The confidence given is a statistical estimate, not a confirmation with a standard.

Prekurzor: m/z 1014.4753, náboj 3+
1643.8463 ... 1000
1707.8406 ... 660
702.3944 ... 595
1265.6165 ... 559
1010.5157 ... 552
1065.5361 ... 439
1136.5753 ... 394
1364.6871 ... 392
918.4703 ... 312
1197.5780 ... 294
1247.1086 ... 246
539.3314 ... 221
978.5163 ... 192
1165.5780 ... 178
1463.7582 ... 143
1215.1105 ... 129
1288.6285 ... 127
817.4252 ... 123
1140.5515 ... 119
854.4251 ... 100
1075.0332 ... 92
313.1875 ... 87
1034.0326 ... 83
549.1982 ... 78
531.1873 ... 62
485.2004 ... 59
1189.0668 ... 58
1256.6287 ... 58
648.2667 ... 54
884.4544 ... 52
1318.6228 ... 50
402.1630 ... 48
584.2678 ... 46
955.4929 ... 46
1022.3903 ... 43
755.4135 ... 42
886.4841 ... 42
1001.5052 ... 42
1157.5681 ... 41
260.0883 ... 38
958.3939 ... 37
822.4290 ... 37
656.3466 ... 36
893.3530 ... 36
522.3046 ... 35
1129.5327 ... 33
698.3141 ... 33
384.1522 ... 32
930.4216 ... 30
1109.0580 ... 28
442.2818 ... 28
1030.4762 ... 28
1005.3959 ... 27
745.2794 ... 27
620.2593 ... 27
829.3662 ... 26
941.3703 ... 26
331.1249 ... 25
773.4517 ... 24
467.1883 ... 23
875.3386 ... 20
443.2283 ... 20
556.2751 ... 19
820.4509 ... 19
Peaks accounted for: 260.0883 b3; 313.1875 int. PSK; 331.1249 b4; 384.1522 b5-H2O; 402.1630 b5; 442.2818 y4; 485.2004 b6-CH4SO; 522.3046 y5-NH3; 531.1873 b6-H2O; 539.3314 y5; 549.1982 b6; 584.2678 b7-CH4SO; 648.2667 b7; 656.3466 int. PSKPM[Oxidation]V; 698.3141 b8-CH4SO; 702.3944 y6; 745.2794 b8-NH3; 817.4252 y7; 822.4290 y15-CH4SO 2+; 854.4251 y15 2+; 875.3386 b9-H2O; 893.3530 b9; 918.4703 y8; 958.3939 b10-CH4SO; 978.5163 y18-CH4SO 2+; 1001.5052 y18-H2O 2+; 1010.5157 y18 2+; 1022.3903 b10; 1065.5361 y9; 1075.0332 y19 2+; 1136.5753 y10; 1140.5515 y20 2+; 1165.5780 y21-CH4SO 2+; 1189.0668 y21-NH3 2+; 1197.5780 y21 2+; 1215.1105 y22-CH4SO 2+; 1247.1086 y22 2+; 1265.6165 y11; 1364.6871 y12; 1463.7582 y13; 1643.8463 y15-CH4SO; 1707.8406 y15
Interpretation: SGDAAM[Oxidation]VNMEPSKPM[Oxidation]VVEAFTDYPPLGR (firm, 99%)
Monoisotopic mass: 3040.3980 Da
Mass error: +2.0 ppm
Matched intensity: 90%
Cleavages seen: 19 of 27
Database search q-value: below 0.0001
Organism: Toxoplasma gondii
Measured neutral mass: 3040.404 Da
Residues the ladder does not order: S1-D3, P11-K13, P14-M15, P25-R28

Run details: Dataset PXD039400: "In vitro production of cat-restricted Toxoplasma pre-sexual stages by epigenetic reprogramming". Species listed for the study: Homo sapiens and Toxoplasma gondii RH. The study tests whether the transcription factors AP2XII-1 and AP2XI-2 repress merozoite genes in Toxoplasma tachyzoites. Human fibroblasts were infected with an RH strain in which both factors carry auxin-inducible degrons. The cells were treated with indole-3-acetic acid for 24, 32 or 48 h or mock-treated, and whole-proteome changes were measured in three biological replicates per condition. The sample: strain: RH AP2XII-1 mAID / AP2XI-2 mAID; material: infected human foreskin fibroblast cells; genotype: AP2XII-1 and AP2XI-2 conditional double knockdown (auxin-inducible degron); treatment: indole-3-acetic acid (AP2 depletion); time: 48 h; medium: DMEM with 10% fetal bovine serum. The proteins had been digested by trypsin. The instrument was Q Exactive HF.